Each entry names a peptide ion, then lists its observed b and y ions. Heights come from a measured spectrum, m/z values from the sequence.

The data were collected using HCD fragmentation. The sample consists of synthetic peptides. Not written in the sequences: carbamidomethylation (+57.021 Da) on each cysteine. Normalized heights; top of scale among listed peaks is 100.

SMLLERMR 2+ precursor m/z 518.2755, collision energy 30
175.1190 (59%) (y_1), 219.0798 (100%) (b_2), 296.1552 (3%) (y_4 2+)
306.1594 (17%) (y_2), 332.1638 (53%) (b_3), 352.6972 (11%) (y_5 2+)
409.2393 (41%) (y_6 2+), 462.2606 (31%) (y_3), 474.7595 (19%) (y_7 2+)
591.3032 (17%) (y_4), 704.3872 (27%) (y_5), 730.3916 (23%) (b_6)
817.4713 (20%) (y_6), 861.4321 (23%) (b_7)

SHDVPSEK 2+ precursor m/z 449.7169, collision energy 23
147.1128 (20%) (y_1), 225.0982 (80%) (b_2), 340.1252 (20%) (b_3)
406.2009 (53%) (y_7 2+), 439.1936 (27%) (b_4), 460.2402 (33%) (y_4)
559.3086 (13%) (y_5), 674.3356 (100%) (y_6), 752.3210 (13%) (b_7)

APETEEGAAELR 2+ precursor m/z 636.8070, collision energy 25
169.0972 (18%) (b_2), 175.1190 (5%) (y_1), 288.2030 (16%) (y_2)
298.1397 (18%) (b_3), 399.1874 (9%) (b_4), 417.2456 (5%) (y_3)
488.2827 (11%) (y_4), 528.2300 (11%) (b_5), 552.7620 (3%) (y_10 2+)
559.3198 (6%) (y_5), 601.2884 (100%) (y_11 2+), 616.3413 (35%) (y_6)
657.2726 (13%) (b_6), 714.2941 (2%) (b_7), 745.3839 (30%) (y_7)
785.3312 (4%) (b_8), 856.3683 (2%) (b_9), 874.4265 (20%) (y_8)
975.4742 (32%) (y_9), 985.4109 (4%) (b_10), 1098.4950 (1%) (b_11)
1104.5167 (21%) (y_10), 1201.5696 (1%) (y_11)